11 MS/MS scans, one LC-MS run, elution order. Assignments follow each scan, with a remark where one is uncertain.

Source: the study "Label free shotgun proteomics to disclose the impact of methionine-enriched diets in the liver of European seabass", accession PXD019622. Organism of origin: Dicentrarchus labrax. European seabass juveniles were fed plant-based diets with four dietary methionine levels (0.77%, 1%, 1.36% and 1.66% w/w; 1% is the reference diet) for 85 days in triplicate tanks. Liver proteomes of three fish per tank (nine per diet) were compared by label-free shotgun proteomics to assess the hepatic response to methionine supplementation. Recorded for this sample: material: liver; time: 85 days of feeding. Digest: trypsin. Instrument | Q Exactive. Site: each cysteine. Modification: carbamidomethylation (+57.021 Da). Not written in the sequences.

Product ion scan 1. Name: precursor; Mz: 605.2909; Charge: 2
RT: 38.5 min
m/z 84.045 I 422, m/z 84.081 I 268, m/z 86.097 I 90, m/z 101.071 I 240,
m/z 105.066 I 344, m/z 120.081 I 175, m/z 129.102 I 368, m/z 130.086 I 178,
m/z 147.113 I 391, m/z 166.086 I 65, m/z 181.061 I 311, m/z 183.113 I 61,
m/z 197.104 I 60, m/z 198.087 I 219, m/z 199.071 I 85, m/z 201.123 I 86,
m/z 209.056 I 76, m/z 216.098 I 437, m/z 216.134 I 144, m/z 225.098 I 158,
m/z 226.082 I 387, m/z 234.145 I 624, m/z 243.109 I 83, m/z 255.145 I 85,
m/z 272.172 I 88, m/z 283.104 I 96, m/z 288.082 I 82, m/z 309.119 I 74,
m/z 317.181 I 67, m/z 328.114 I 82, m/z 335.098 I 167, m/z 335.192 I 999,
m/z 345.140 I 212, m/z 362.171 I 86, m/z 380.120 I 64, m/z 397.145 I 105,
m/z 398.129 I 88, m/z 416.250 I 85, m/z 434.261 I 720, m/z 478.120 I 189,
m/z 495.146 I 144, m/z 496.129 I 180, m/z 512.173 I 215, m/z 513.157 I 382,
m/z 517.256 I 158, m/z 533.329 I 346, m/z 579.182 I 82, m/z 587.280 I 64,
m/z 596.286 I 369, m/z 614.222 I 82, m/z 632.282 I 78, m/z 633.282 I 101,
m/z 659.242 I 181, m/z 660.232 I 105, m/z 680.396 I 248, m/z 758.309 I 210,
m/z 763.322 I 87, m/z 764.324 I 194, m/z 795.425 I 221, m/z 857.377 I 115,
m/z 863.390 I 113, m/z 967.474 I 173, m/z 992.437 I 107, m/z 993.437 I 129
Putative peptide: QNGN[+0.9840]DFVVTSK, 98%
Formula: C51H80N14O20
Calculated monoisotopic mass: 1208.5673 Da
Cleavages seen: 8 of 10
Interpreted peaks: 147.11 y_1+ | 234.15 y_2+ | 335.19 y_3+ | 434.26 y_4+ | 533.33 y_5+ | 680.40 y_6+ | 795.43 y_7+ | 967.47 y_9+ | 243.11 b_2+ | 129.10 y_1-H2O+ | 130.09 y_1-NH3+ | 216.13 y_2-H2O+ | 317.18 y_3-H2O+ | 416.25 y_4-H2O+ | 225.10 b_2-H2O+ | 226.08 b_2-NH3+ | 283.10 b_3-NH3+ | 397.15 b_4-H2O+ | 398.13 b_4-NH3+ | 512.17 b_5-H2O+ | 513.16 b_5-NH3+ | 659.24 b_6-H2O+ | 660.23 b_6-NH3+ | 758.31 b_7-H2O+ | 857.38 b_8-H2O+ | 101.07 a_1+ | 596.29 precursor-H2O++ | 183.11 int. VT-H2O | 201.12 int. VT | 288.08 int. GN[+0.9840]D | 362.17 int. DFV | 84.05 Imm-Q-NH3 | 84.08 Imm-K-NH3 | 120.08 Imm-F

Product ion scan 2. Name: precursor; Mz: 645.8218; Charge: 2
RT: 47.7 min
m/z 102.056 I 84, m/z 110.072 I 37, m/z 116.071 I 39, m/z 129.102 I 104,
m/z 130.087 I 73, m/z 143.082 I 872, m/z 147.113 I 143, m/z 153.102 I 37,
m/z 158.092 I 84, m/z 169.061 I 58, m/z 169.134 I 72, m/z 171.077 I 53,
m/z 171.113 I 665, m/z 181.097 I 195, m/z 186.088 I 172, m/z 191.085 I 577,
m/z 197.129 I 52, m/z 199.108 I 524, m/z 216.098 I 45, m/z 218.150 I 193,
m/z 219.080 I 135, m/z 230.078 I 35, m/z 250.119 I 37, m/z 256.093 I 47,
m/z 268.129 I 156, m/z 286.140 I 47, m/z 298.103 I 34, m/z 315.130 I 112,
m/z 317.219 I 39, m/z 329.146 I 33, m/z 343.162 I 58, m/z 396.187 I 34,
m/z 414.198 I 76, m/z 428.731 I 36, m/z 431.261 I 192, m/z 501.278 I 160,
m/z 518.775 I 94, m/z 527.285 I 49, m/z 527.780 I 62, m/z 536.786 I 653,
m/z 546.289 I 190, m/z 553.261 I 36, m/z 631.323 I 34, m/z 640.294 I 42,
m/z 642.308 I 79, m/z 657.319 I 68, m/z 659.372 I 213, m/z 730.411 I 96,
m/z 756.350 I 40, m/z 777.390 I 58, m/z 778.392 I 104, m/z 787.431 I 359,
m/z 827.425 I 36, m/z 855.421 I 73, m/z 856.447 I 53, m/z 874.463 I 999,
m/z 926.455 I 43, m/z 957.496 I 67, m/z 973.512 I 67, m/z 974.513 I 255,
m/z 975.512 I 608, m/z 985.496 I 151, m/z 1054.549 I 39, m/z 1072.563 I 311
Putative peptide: no confident match

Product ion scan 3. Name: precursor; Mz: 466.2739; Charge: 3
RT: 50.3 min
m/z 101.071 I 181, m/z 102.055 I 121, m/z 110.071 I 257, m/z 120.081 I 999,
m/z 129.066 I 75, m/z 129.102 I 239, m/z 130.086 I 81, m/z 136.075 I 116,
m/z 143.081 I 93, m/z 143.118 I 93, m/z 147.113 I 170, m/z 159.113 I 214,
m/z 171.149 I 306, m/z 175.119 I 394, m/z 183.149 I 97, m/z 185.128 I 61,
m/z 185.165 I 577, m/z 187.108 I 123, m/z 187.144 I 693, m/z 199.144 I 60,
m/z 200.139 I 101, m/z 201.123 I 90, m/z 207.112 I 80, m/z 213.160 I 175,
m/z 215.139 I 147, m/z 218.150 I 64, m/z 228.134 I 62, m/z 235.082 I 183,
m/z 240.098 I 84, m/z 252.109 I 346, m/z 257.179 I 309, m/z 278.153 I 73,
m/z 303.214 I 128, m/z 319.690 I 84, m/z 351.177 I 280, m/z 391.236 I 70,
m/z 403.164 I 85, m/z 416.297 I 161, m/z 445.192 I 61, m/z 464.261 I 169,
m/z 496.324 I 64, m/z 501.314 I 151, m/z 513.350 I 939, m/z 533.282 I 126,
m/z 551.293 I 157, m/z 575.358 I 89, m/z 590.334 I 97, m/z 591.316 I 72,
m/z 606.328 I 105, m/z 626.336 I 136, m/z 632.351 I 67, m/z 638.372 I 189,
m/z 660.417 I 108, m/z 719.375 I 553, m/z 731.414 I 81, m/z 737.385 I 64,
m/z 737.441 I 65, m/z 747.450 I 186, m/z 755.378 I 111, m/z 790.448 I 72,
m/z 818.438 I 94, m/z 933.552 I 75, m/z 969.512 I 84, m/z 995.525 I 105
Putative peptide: NHVLSVSFPIKR, 99%
Formula: C64H105N19O16
Calculated monoisotopic mass: 1395.7987 Da
Cleavages seen: 10 of 11
Interpreted peaks: 175.12 y_1+ | 303.21 y_2+ | 416.30 y_3+ | 513.35 y_4+ | 257.18 y_4++ | 660.42 y_5+ | 747.45 y_6+ | 933.55 y_8+ | 252.11 b_2+ | 351.18 b_3+ | 464.26 b_4+ | 551.29 b_5+ | 200.14 y_3-NH3++ | 496.32 y_4-NH3+ | 235.08 b_2-NH3+ | 533.28 b_5-H2O+ | 632.35 b_6-H2O+ | 159.11 int. SV-CO | 185.17 int. VL-CO | 187.11 int. SV | 201.12 int. LS | 213.16 int. VL | 110.07 Imm-H | 120.08 Imm-F

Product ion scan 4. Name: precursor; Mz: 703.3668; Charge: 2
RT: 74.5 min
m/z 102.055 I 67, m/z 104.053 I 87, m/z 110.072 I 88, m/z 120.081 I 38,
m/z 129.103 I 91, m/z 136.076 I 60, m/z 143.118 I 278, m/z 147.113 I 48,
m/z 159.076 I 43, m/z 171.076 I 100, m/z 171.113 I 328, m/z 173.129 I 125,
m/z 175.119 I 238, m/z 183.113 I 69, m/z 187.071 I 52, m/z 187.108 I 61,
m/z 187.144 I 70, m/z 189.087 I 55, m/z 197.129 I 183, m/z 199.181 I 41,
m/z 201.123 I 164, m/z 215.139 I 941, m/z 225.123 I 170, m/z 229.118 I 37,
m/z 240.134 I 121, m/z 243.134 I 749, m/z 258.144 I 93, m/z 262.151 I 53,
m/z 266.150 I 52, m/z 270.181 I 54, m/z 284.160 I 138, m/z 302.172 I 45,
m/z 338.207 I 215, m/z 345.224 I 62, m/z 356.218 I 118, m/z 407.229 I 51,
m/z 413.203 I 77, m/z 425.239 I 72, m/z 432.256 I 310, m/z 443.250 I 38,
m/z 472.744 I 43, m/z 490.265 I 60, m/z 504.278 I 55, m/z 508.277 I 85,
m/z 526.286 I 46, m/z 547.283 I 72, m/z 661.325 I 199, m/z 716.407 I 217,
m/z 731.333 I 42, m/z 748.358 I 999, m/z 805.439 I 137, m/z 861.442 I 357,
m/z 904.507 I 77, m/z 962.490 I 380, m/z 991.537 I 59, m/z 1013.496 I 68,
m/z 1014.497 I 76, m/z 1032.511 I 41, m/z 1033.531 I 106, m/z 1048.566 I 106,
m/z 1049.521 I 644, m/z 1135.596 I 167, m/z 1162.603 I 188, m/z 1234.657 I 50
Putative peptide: ELLSTLSNDSAVR with an M+1 precursor, 90%
Formula: C58H101N17O23
Calculated monoisotopic mass: 1403.7256 Da
Cleavages seen: 10 of 12
Interpreted peaks: 175.12 y_1+ | 345.22 y_3+ | 432.26 y_4+ | 547.28 y_5+ | 661.33 y_6+ | 748.36 y_7+ | 861.44 y_8+ | 962.49 y_9+ | 1049.52 y_10+ | 1162.60 y_11+ | 243.13 b_2+ | 356.22 b_3+ | 443.25 b_4+ | 731.33 y_7-NH3+ | 472.74 y_9-H2O++ | 225.12 b_2-H2O+ | 338.21 b_3-H2O+ | 425.24 b_4-H2O+ | 526.29 b_5-H2O+ | 102.06 a_1+ | 215.14 a_2+ | 143.12 int. AV-CO | 159.08 int. SA | 171.08 int. ST-H2O | 171.11 int. AV | 173.13 int. LS-CO | 183.11 int. LS-H2O | 189.09 int. ST | 201.12 int. LS | 240.13 int. SAV-H2O | 258.14 int. SAV | 284.16 int. LST-H2O | 302.17 int. LST

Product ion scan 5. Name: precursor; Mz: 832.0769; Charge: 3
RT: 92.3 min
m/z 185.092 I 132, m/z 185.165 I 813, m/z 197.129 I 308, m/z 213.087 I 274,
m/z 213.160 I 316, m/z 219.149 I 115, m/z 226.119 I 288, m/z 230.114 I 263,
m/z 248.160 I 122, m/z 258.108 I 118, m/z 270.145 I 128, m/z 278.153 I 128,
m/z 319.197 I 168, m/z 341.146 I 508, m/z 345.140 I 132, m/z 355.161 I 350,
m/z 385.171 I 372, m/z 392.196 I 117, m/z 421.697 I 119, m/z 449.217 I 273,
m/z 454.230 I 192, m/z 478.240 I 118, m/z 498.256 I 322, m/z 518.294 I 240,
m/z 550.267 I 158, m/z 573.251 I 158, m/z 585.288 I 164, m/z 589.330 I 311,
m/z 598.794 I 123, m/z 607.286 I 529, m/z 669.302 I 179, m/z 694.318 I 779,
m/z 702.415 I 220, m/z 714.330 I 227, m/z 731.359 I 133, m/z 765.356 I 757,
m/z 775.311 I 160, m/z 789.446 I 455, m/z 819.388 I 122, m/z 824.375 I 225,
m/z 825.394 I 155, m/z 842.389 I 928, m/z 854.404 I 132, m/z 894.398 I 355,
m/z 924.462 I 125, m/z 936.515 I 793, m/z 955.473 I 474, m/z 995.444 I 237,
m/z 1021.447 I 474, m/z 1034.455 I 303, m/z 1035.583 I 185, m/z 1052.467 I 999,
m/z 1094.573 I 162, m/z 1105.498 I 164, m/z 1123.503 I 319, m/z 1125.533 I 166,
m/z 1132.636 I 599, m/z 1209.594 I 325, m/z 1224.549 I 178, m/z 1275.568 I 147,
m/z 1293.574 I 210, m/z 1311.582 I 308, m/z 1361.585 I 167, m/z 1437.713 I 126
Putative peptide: VFKEDEASDPDQPVFSLAAQATK with an M+1 precursor, 99%
Formula: C110H169N27O39
Calculated monoisotopic mass: 2492.2071 Da
Cleavages seen: 11 of 22
Interpreted peaks: 248.16 y_2+ | 319.20 y_3+ | 518.29 y_5+ | 589.33 y_6+ | 702.42 y_7+ | 789.45 y_8+ | 936.52 y_9+ | 1035.58 y_10+ | 1132.64 y_11+ | 819.39 b_7+ | 1021.45 b_9+ | 1361.59 b_12+ | 219.15 a_2+ | 341.15 int. PDQ

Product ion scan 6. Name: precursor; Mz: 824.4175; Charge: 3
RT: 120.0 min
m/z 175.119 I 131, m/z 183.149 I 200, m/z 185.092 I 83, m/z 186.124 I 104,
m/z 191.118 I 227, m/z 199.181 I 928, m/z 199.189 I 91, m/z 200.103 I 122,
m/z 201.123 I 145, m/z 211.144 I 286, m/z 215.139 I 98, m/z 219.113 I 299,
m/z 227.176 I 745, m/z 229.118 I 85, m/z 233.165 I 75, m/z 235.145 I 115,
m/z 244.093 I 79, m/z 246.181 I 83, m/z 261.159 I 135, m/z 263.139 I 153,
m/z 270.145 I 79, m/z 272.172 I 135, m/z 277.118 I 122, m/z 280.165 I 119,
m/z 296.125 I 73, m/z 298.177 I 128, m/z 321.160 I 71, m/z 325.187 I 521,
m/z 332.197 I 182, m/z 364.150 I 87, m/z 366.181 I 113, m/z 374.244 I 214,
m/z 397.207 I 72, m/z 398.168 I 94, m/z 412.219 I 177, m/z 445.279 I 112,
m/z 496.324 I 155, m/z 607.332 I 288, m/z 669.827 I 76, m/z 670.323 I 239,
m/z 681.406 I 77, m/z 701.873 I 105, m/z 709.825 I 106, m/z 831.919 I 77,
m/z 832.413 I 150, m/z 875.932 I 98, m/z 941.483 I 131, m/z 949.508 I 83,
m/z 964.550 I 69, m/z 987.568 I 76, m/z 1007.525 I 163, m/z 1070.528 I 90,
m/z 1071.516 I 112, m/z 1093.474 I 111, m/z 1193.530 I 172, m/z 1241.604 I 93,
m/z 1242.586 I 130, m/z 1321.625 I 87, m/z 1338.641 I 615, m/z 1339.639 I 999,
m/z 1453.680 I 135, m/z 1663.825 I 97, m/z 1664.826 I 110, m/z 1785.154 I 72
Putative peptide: IIFAFESPLNPGN[+0.9840]EEMGQHLVK, 85%; IIFAFESPLN[+0.9840]PGNEEMGQHLVK, 10%
The fragments leave the site open.
Formula: C112H171N27O34S
Calculated monoisotopic mass: 2470.2202 Da
Cleavages seen: 13 of 21
Interpreted peaks for the leading candidate: 246.18 y_2+ | 496.32 y_4+ | 681.41 y_6+ | 941.48 y_8+ | 1070.53 y_9+ | 1242.59 y_11+ | 1339.64 y_12+ | 670.32 y_12++ | 1453.68 y_13+ | 1663.83 y_15+ | 832.41 y_15++ | 875.93 y_16++ | 227.18 b_2+ | 374.24 b_3+ | 445.28 b_4+ | 1321.63 y_12-H2O+ | 199.18 a_2+ | 280.17 int. SPL-H2O | 298.18 int. SPL | 325.19 int. PLN | 332.20 int. IFA | 364.15 int. FES | 366.18 int. FAF | 412.22 int. SPLN | 1664.83 y_15+ isotope

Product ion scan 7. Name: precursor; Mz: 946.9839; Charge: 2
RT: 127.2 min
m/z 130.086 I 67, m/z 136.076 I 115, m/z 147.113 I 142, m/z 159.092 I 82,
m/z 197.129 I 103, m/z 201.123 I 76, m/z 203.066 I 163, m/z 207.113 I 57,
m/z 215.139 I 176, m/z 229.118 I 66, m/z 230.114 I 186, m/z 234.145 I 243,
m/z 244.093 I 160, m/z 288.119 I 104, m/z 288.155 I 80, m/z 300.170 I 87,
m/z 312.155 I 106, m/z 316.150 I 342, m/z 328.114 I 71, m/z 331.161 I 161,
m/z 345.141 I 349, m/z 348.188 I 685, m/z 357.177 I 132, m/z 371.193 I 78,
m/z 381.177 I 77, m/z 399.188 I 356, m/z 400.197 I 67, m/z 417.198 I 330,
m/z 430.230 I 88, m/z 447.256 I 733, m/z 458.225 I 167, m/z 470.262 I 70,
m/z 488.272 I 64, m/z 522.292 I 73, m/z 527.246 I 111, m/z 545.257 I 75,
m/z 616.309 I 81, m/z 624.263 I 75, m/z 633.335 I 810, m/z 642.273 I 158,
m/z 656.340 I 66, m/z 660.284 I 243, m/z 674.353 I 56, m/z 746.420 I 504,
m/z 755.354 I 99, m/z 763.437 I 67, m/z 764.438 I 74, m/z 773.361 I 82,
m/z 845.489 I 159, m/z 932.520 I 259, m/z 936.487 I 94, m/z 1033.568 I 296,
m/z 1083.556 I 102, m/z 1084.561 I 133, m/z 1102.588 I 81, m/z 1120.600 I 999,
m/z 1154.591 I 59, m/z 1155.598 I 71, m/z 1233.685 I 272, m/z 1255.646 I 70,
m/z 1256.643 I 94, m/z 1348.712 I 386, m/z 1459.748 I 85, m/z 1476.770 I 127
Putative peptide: SDLTQDISTSVLWVNSK, 99%
Formula: C82H133N21O30
Calculated monoisotopic mass: 1891.9527 Da
Cleavages seen: 15 of 16
Interpreted peaks: 147.11 y_1+ | 234.15 y_2+ | 348.19 y_3+ | 447.26 y_4+ | 633.34 y_5+ | 746.42 y_6+ | 845.49 y_7+ | 932.52 y_8+ | 1033.57 y_9+ | 1120.60 y_10+ | 1233.69 y_11+ | 1348.71 y_12+ | 1476.77 y_13+ | 203.07 b_2+ | 316.15 b_3+ | 417.20 b_4+ | 545.26 b_5+ | 660.28 b_6+ | 773.36 b_7+ | 130.09 y_1-NH3+ | 331.16 y_3-NH3+ | 430.23 y_4-NH3+ | 616.31 y_5-NH3+ | 1102.59 y_10-H2O+ | 1459.75 y_13-NH3+ | 399.19 b_4-H2O+ | 527.25 b_5-H2O+ | 642.27 b_6-H2O+ | 755.35 b_7-H2O+ | 288.16 a_3+ | 197.13 int. LT-H2O | 201.12 int. IS | 215.14 int. LT | 229.12 int. DL | 230.11 int. TQ | 244.09 int. QD | 300.17 int. LW | 345.14 int. TQD | 357.18 int. QDI | 400.20 int. WVN | 458.23 int. DLTQ | 159.09 Imm-W

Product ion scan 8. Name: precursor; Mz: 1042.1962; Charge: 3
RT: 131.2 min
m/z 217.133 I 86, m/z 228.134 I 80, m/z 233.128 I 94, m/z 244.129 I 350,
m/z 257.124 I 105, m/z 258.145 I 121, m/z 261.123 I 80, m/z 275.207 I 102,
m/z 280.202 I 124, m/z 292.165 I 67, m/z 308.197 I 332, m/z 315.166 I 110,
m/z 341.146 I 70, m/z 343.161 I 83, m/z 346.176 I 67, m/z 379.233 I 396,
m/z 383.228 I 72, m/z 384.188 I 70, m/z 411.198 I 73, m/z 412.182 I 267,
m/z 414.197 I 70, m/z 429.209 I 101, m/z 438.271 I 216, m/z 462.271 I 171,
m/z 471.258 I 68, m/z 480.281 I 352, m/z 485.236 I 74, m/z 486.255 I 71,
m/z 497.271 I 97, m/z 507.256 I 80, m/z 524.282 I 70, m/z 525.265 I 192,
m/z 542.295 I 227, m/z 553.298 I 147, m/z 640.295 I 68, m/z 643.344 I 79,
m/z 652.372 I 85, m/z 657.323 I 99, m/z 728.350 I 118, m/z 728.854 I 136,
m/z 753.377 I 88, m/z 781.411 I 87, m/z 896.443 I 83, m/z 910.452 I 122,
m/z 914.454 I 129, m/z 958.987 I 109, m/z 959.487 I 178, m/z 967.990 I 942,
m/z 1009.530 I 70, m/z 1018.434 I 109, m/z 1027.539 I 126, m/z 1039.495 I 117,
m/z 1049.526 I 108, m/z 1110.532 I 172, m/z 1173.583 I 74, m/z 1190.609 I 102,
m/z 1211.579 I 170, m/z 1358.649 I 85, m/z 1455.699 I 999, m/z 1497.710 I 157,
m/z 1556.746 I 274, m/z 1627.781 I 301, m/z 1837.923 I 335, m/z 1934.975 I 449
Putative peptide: TAAANLDLSGIYPPIATPFTAEEEVDYKK, 99%
Formula: C142H218N32O47
Calculated monoisotopic mass: 3123.5652 Da
Cleavages seen: 22 of 28
Interpreted peaks: 275.21 y_2+ | 438.27 y_3+ | 553.30 y_4+ | 652.37 y_5+ | 781.41 y_6+ | 910.45 y_7+ | 1039.50 y_8+ | 1110.53 y_9+ | 1211.58 y_10+ | 1358.65 y_11+ | 1455.70 y_12+ | 728.35 y_12++ | 1556.75 y_13+ | 1627.78 y_14+ | 1837.92 y_16+ | 1934.98 y_17+ | 967.99 y_17++ | 1049.53 y_18++ | 244.13 b_3+ | 315.17 b_4+ | 429.21 b_5+ | 542.30 b_6+ | 657.32 b_7+ | 914.45 b_10+ | 1027.54 b_11+ | 1190.61 b_12+ | 958.99 y_17-H2O++ | 411.20 b_5-H2O+ | 412.18 b_5-NH3+ | 524.28 b_6-H2O+ | 525.27 b_6-NH3+ | 640.30 b_7-NH3+ | 753.38 b_8-NH3+ | 896.44 b_10-H2O+ | 1009.53 b_11-H2O+ | 1173.58 b_12-NH3+ | 228.13 int. NL | 233.13 int. YP-CO | 257.12 int. AAN | 258.15 int. LSG | 261.12 int. YP | 292.17 int. YK | 308.20 int. PPI | 343.16 int. NLD | 346.18 int. TPF | 379.23 int. PPIA | 383.23 int. PIAT | 414.20 int. ANLD | 471.26 int. IYPP | 480.28 int. PPIAT | 728.85 y_12++ isotope | 959.49 y_17-H2O++ isotope

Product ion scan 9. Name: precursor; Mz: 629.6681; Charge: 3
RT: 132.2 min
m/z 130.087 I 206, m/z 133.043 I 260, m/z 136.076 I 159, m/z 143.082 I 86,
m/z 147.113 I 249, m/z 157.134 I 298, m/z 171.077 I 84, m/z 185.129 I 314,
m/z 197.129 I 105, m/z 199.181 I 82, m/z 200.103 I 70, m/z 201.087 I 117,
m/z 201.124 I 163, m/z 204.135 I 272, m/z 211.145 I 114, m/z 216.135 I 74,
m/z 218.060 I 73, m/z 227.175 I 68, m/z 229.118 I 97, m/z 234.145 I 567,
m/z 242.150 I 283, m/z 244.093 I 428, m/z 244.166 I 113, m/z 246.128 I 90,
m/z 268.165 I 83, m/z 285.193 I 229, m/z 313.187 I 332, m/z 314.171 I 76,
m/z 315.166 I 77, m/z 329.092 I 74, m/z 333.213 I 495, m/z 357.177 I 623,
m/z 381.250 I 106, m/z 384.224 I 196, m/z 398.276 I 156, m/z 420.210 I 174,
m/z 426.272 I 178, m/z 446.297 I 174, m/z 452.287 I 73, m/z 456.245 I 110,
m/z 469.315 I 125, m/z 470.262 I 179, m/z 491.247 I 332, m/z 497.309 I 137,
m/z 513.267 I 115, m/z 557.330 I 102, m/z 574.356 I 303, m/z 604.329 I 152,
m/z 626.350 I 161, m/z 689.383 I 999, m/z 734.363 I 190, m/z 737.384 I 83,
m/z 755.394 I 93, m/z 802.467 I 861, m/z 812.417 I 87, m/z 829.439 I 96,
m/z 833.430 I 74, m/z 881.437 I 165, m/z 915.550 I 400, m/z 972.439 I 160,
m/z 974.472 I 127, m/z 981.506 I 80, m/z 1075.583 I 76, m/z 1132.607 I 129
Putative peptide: LAGALAEEGCLLDQIVSK, 75%
Interpreted peaks: 147.11 y_1+ | 234.15 y_2+ | 333.21 y_3+ | 446.30 y_4+ | 574.36 y_5+ | 689.38 y_6+ | 802.47 y_7+ | 915.55 y_8+ | 1075.58 y_9+ | 1132.61 y_10+ | 185.13 b_2+ | 242.15 b_3+ | 313.19 b_4+ | 426.27 b_5+ | 497.31 b_6+ | 626.35 b_7+ | 755.39 b_8+ | 812.42 b_9+ | 972.44 b_10+ | 130.09 y_1-NH3+ | 216.14 y_2-H2O+ | 557.33 y_5-NH3+ | 737.38 b_8-H2O+ | 157.13 a_2+ | 285.19 a_4+ | 398.28 a_5+ | 469.32 a_6+ | 199.18 int. LL-CO | 200.10 int. AGA | 201.09 int. AE | 201.12 int. LD-CO | 218.06 int. GC | 227.18 int. LL | 229.12 int. LD | 244.09 int. DQ | 314.17 int. LAE | 357.18 int. LDQ | 456.25 int. DQIV | 470.26 int. LLDQ | 133.04 Imm-C(cam)

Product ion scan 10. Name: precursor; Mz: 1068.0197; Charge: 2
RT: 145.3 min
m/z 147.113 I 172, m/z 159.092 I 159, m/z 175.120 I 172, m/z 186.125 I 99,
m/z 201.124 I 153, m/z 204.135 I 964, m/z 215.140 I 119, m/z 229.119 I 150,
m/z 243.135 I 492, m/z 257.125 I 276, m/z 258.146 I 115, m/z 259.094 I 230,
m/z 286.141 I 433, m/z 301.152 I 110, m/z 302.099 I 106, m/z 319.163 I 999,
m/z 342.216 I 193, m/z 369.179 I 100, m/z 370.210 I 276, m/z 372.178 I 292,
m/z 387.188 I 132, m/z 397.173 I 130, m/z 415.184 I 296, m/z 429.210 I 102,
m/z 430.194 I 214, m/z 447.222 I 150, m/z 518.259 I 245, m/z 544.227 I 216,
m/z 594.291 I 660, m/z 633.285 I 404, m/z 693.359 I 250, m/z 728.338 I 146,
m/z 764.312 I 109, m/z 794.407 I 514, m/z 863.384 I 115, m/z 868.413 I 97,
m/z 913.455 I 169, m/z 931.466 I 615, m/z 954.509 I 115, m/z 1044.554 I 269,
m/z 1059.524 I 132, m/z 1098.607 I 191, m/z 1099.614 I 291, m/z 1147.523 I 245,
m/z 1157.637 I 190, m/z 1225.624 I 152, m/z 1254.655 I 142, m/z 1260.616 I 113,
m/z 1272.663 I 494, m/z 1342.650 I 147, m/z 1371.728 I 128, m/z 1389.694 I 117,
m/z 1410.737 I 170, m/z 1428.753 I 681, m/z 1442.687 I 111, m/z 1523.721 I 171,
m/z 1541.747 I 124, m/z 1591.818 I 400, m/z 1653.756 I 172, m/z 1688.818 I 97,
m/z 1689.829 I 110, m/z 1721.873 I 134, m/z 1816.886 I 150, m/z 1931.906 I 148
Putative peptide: GDLEEYGVDLLHTVFQN[+0.9840]GK, 99%
Formula: C95H143N23O33
Calculated monoisotopic mass: 2134.0219 Da
Cleavages seen: 16 of 18
Interpreted peaks: 147.11 y_1+ | 204.14 y_2+ | 319.16 y_3+ | 447.22 y_4+ | 594.29 y_5+ | 693.36 y_6+ | 794.41 y_7+ | 931.47 y_8+ | 1044.55 y_9+ | 1157.64 y_10+ | 1272.66 y_11+ | 1371.73 y_12+ | 1428.75 y_13+ | 1591.82 y_14+ | 286.14 b_3+ | 415.18 b_4+ | 544.23 b_5+ | 764.31 b_7+ | 863.38 b_8+ | 1442.69 b_13+ | 1541.75 b_14+ | 1688.82 b_15+ | 1816.89 b_16+ | 1931.91 b_17+ | 186.13 y_2-H2O+ | 301.15 y_3-H2O+ | 429.21 y_4-H2O+ | 430.19 y_4-NH3+ | 913.46 y_8-H2O+ | 1254.66 y_11-H2O+ | 1410.74 y_13-H2O+ | 397.17 b_4-H2O+ | 258.15 a_3+ | 387.19 a_4+ | 201.12 int. TV | 215.14 int. LE-CO | 229.12 int. DL | 243.14 int. LE | 259.09 int. EE | 372.18 int. LEE | 1689.83 b_15+ isotope

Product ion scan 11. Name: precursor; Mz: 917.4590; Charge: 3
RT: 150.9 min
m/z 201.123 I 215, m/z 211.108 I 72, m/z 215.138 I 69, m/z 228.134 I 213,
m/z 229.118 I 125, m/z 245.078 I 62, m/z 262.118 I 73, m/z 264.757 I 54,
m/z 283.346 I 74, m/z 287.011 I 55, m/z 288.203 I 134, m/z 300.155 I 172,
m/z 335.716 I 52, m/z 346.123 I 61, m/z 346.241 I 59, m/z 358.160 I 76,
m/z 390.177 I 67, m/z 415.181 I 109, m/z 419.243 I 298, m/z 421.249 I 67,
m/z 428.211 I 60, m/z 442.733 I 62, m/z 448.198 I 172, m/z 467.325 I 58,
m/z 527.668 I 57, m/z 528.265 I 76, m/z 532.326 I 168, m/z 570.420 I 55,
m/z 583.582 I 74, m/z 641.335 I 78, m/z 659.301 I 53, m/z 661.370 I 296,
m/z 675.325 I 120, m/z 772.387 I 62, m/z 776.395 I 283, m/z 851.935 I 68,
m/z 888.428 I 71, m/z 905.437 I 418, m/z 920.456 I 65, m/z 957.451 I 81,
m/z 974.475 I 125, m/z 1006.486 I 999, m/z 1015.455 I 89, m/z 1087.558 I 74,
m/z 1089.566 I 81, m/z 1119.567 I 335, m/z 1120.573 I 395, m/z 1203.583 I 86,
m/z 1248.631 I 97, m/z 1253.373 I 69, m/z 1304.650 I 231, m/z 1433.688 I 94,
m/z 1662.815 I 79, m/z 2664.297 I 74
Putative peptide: VQFNWLDALDLEGQLTEDEIMIR with an M+2 precursor, 99%
Formula: C122H190N30O40S
Calculated monoisotopic mass: 2747.3476 Da
Cleavages seen: 14 of 22
Interpreted peaks: 288.20 y_2+ | 419.24 y_3+ | 532.33 y_4+ | 661.37 y_5+ | 776.40 y_6+ | 905.44 y_7+ | 1006.49 y_8+ | 1119.57 y_9+ | 1304.65 y_11+ | 1433.69 y_12+ | 228.13 b_2+ | 675.33 b_5+ | 974.48 b_8+ | 1087.56 b_9+ | 211.11 b_2-NH3+ | 957.45 b_8-NH3+ | 201.12 int. LD-CO | 215.14 int. LT | 229.12 int. LD | 245.08 int. ED | 262.12 int. FN | 300.16 int. LDA | 346.12 int. TED | 358.16 int. DLE | 390.18 int. QFN | 415.18 int. DALD | 428.21 int. LEGQ | 448.20 int. FNW | 1120.57 y_9+ isotope